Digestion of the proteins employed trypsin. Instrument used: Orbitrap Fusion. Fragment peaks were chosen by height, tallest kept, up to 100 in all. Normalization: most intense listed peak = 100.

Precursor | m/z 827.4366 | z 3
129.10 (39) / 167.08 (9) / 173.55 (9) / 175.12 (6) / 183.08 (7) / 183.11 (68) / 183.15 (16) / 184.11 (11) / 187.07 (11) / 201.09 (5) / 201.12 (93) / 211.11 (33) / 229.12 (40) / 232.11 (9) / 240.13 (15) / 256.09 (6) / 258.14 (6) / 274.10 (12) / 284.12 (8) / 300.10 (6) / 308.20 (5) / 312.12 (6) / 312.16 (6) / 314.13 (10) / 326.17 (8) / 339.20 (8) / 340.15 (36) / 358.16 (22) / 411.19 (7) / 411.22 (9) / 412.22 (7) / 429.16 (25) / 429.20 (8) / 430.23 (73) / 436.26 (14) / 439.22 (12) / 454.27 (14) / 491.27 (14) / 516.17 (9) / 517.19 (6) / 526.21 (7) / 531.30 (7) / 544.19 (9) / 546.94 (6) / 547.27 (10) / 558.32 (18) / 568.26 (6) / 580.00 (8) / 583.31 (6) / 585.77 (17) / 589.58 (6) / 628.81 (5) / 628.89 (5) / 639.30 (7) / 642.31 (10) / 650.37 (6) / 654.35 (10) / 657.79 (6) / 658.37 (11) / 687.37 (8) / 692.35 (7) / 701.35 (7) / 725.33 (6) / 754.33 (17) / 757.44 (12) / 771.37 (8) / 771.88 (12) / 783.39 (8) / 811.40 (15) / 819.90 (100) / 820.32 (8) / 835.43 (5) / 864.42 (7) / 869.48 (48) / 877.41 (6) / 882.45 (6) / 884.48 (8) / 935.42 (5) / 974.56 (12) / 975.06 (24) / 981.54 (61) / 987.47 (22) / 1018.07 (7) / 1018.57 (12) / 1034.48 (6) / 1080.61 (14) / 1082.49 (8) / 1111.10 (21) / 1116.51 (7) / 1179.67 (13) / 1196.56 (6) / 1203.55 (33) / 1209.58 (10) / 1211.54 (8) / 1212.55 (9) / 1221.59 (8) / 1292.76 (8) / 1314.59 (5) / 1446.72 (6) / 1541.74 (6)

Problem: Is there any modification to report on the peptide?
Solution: No modification to report.

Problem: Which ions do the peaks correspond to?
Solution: 175.12 = y1 +R, 650.37 = y5, 884.48 = y7 +PH, 981.54 = y8 +P, 491.27 = y8++, 1080.61 = y9 +V, 1179.67 = y10 +V, 1292.76 = y11 +L, 869.48 = y16++, 974.56 = y18++ +PL, 1018.07 = y19++ +S, 1111.10 = y21++ +GE, 300.10 = b3-NH3, 516.17 = b5-NH3, 725.33 = b7-H2O, 585.77 = b12-H2O++, 642.31 = b13-H2O++, 232.11 = a2, 975.06 = y18++ M+1, 1018.57 = y19++ M+1

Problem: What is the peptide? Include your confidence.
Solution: QMGESPLPGGPHLVVPPHHQPLR - 99%

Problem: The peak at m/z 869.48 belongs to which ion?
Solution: Ion: y16++. m/z: 869.48. Corresponds to the last 16 residues (PGGPHLVVPPHHQPLR), charge 2+.

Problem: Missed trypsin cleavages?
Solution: No missed sites.

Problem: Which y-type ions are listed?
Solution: y1, y5, y7, y8, y9, y10, y11, y16, y18, y19 and y21.